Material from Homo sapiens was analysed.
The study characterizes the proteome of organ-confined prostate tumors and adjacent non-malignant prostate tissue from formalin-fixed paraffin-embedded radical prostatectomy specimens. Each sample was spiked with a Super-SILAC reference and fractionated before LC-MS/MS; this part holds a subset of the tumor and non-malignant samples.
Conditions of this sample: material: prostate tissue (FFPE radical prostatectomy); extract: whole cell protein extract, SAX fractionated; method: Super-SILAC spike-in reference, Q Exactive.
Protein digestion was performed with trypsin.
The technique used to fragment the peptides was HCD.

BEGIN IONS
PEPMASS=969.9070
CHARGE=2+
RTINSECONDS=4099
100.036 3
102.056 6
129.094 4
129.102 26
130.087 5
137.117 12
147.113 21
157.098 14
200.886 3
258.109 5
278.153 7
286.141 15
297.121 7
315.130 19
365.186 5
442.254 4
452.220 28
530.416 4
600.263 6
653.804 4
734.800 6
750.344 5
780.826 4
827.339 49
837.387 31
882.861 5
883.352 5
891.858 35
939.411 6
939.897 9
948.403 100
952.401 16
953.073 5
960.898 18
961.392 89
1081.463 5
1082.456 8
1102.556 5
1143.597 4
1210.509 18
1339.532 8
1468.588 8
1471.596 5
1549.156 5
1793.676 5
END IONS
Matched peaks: 147.113 is y1 +K, 278.153 is y2 +M, 365.186 is y3 +S, 452.220 is y4 +S, 837.387 is y7 +NRD, 1081.463 is y9 +ED, 1210.509 is y10 +E, 1339.532 is y11 +E, 1468.588 is y12 +E, 734.800 is y12^2, 827.339 is y14^2 +GQ, 891.858 is y15^2 +E, 157.098 is b1 +[Carbamyl]-L, 286.141 is b2 +E, 600.263 is b5 +GQE, 130.087 is y1-NH3, 882.861 is y15-H2O^2, 883.352 is y15-NH3^2, 129.102 is a1, 960.898 is p-H2O^2, 961.392 is p-NH3^2, 258.109 is int(QE), 297.121 is int(EGQ-H2O), 315.130 is int(EGQ), 102.056 is imm. E
Top candidate: [Carbamyl]-LEGQEEEEDNRDSSMK (confidence 99%)
Theoretical neutral mass: 1937.7909 Da | Precursor mass error: +4.4 ppm | Matched intensity: 67% | Backbone bonds with an ion: 11 of 15 | Precursor neutral mass: 1937.799 Da | Residues the ladder does not order: G3-Q4, E8-D9, N10-D12